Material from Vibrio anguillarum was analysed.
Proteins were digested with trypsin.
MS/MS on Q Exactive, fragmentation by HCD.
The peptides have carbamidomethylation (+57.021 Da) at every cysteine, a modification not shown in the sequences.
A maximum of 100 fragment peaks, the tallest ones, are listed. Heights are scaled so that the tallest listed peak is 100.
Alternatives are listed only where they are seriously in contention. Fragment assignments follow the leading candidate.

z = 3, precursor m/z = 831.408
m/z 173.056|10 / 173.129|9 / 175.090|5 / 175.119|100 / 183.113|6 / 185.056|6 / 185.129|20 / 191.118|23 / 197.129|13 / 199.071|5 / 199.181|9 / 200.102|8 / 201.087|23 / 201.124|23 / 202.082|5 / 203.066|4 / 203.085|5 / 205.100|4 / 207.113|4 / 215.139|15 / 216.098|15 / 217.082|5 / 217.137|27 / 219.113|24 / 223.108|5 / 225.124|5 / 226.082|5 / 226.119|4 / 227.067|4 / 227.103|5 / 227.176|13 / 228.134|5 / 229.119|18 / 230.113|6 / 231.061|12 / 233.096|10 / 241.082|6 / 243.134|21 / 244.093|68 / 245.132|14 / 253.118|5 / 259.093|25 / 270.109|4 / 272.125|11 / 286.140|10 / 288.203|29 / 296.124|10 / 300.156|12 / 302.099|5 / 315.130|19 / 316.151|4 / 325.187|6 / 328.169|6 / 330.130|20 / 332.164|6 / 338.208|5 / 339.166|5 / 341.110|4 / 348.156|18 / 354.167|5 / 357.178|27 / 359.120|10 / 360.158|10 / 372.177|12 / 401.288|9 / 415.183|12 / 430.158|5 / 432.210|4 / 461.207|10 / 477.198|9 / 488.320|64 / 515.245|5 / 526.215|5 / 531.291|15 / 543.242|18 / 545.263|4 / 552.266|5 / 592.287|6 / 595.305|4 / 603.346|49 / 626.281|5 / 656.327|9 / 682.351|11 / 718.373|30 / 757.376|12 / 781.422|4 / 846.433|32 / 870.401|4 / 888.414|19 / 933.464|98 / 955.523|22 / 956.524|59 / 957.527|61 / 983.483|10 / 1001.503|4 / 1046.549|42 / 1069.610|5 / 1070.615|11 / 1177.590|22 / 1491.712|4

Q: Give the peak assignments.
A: 175.119 [y1 +R]; 288.203 [y2 +I]; 401.288 [y3 +I]; 488.320 [y4 +S]; 603.346 [y5 +D]; 718.373 [y6 +D]; 846.433 [y7 +Q]; 933.464 [y8 +S]; 1046.549 [y9 +L]; 1177.590 [y10 +M]; 1491.712 [y13 +DQA]; 185.129 [b2 +LA]; 300.156 [b3 +D]; 415.183 [b4 +D]; 543.242 [b5 +Q]; 656.327 [b6 +L]; 757.376 [b7 +T]; 888.414 [b8 +M]; 1001.503 [b9 +I]; 526.215 [b5-NH3]; 870.401 [b8-H2O]; 983.483 [b9-H2O]; 515.245 [a5]; 302.099 [internal ADD]; 315.130 [internal DQA]; 316.151 [internal DSI]; 332.164 [internal MLS]; 357.178 [internal DQL]; 359.120 [internal DDQ]; 360.158 [internal MID]; 430.158 [internal ADDQ]; 461.207 [internal TMID]

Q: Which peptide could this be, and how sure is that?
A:
  LADDQLTMIDQAMLSQDDSIIR (near certain, 99%)

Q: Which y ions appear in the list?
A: y1, y2, y3, y4, y5, y6, y7, y8, y9, y10 and y13.

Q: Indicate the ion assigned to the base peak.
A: Assignment for m/z 175.119: y1, i.e. the last residue (R), charge 1+.